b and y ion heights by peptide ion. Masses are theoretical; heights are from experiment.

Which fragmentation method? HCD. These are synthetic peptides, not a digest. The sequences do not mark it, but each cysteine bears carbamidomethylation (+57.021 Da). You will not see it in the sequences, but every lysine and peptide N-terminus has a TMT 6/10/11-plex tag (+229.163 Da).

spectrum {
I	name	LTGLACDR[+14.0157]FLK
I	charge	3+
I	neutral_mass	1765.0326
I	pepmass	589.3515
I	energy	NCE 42
  Peak m/z  Abundance assignment
    376.28       9999       y(1)
    489.36       7402       y(2)
    403.78       7099    y(4) 2+
    636.43       6201       y(3)
    614.41       6098       b(4)
    343.25       5898       b(1)
    501.32       5097       b(3)
    685.44       3899       b(5)
    712.40       3401   y(10) 2+
    444.30       2099       b(2)
    960.50       2099       b(7)
    661.88       1200    y(9) 2+
    639.35        800    b(9) 2+
    565.81        700    b(8) 2+
    461.29        600    y(5) 2+
    845.48        600       b(6)
    541.30        400    y(6) 2+
    576.82        400    y(7) 2+
   1322.75        400       y(9)
   1423.79        400      y(10)
    695.89        300   b(10) 2+
   1152.64        300       y(7)
    318.72        200    y(3) 2+
   1081.60        200       y(6)
}

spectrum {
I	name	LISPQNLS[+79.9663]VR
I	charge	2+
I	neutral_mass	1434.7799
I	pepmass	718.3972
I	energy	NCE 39
  Peak m/z  Abundance assignment
    343.25       9999       b(1)
    543.37       6401       b(3)
    175.12       5800       y(1)
    456.34       5097       b(2)
    274.19       2700       y(2)
    768.48       2099       b(5)
}

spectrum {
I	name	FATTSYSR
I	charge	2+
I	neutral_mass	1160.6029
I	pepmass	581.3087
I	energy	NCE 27
  Peak m/z  Abundance assignment
    175.12       9999       y(1)
    377.24       6498       b(1)
    785.38       3899       y(7)
    737.40       3300       b(5)
    987.50       3000       b(7)
    448.28       2500       b(2)
    900.47       2500       b(6)
    650.37       1700       b(4)
    549.32       1600       b(3)
    714.34       1600       y(6)
    613.29       1200       y(5)
    262.15       1100       y(2)
    512.25        800       y(4)
    425.21        400       y(3)
}

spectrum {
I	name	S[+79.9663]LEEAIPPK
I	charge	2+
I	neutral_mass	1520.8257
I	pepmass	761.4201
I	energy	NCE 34
  Peak m/z  Abundance assignment
    570.38       9999       y(3)
    376.28       4399       y(1)
    473.33       1899       y(2)
    839.37       1100       b(5)
    397.17        800       b(1)
    952.46        800       b(6)
    768.34        700       b(4)
    683.47        600       y(4)
    639.30        400       b(3)
    754.50        200       y(5)
    883.55        200       y(6)
   1012.59        100       y(7)
}

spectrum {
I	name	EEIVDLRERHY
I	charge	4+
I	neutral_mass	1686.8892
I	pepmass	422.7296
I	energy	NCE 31
  Peak m/z  Abundance assignment
    488.26       9999       b(2)
    437.24       8500    y(6) 2+
    544.29       6699    y(8) 2+
    494.75       4799    y(7) 2+
    359.21       3701       b(1)
    601.34       2900       b(3)
    319.14        700       y(2)
    600.83        700    y(9) 2+
    182.08        400       y(1)
    475.24        300       y(3)
    604.28        300       y(4)
    815.43        300       b(5)
    291.83        200    y(6) 3+
    363.19        200    y(8) 3+
    665.35        200   y(10) 2+
}

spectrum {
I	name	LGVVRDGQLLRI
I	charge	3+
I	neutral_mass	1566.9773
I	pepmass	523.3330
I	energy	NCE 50
  Peak m/z  Abundance assignment
    400.28       9999       b(2)
    499.34       7597       b(3)
    527.81       3899    b(8) 2+
    401.29       3601       y(3)
    288.20       2400       y(2)
    343.25       2400       b(1)
    699.45       1800       y(6)
    598.41       1500       b(4)
    435.27       1300    b(6) 2+
    463.78       1300    b(7) 2+
    377.76        600    b(5) 2+
    584.86        600   y(10) 2+
    584.36        500    b(9) 2+
    613.37        500   y(11) 2+
    814.48        500       y(7)
    640.90        400   b(10) 2+
    132.10        300       y(1)
    642.43        300       y(5)
   1054.62        300       b(8)
    926.56        100       b(7)
}

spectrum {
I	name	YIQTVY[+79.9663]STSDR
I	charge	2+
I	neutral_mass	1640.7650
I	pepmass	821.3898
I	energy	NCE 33
  Peak m/z  Abundance assignment
    175.12       9999       y(1)
    393.23       7900       b(1)
    506.32       5000       b(2)
    634.38       3899       b(3)
    834.49       2700       b(5)
   1249.55       2400      y(10)
   1467.66       2300      b(10)
    735.42       2199       b(4)
   1008.40       2199       y(8)
    808.29       1500       y(6)
    377.18       1200       y(3)
    290.15       1100       y(2)
   1077.52       1100       b(6)
    565.26       1000       y(5)
    907.36        900       y(7)
   1136.46        800       y(9)
    478.23        500       y(4)
   1164.55        300       b(7)
   1265.60        200       b(8)
}

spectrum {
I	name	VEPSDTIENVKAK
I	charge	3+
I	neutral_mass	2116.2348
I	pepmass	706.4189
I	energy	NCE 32
  Peak m/z  Abundance assignment
    458.28       9999       b(2)
    680.93       7900    y(8) 2+
    830.49       6899   y(11) 2+
    329.24       5600       b(1)
    509.34       5497    y(5) 2+
    447.31       3601       y(2)
    757.39       3601       b(5)
    376.28       3300       y(1)
    895.01       2500   y(12) 2+
    402.79       2300    y(3) 2+
    573.87       2300    y(6) 2+
    452.32       2099    y(4) 2+
    804.57       1700       y(3)
    835.97       1700   b(11) 2+
    858.44       1000       b(6)
    630.41        800    y(7) 2+
    871.49        700   b(12) 2+
   1100.57        700       b(8)
    738.45        500    y(9) 2+
   1017.68        500       y(5)
    642.37        400       b(4)
   1146.72        400       y(6)
   1214.61        300       b(9)
    555.33        200       b(3)
    781.96        200   y(10) 2+
    903.64        200       y(4)
}

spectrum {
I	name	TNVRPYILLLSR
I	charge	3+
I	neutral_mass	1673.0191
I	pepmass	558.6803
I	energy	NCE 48
  Peak m/z  Abundance assignment
    175.12       9999       y(1)
    445.26       9999       b(2)
    537.32       3899    b(7) 2+
    974.60       3601       y(8)
    480.78       3401    b(6) 2+
    593.86       3200    b(8) 2+
    601.40       3200       y(5)
    331.22       3100       b(1)
    544.33       2900       b(3)
    488.32       2800       y(4)
    714.49       1899       y(6)
    350.72       1600    b(4) 2+
    262.15       1500       y(2)
    375.24       1300       y(3)
    877.55       1100       y(7)
    650.40       1000    b(9) 2+
    672.41        300   y(11) 2+
   1186.71        300       b(8)
    301.21        200    y(5) 2+
    615.39        200   y(10) 2+
}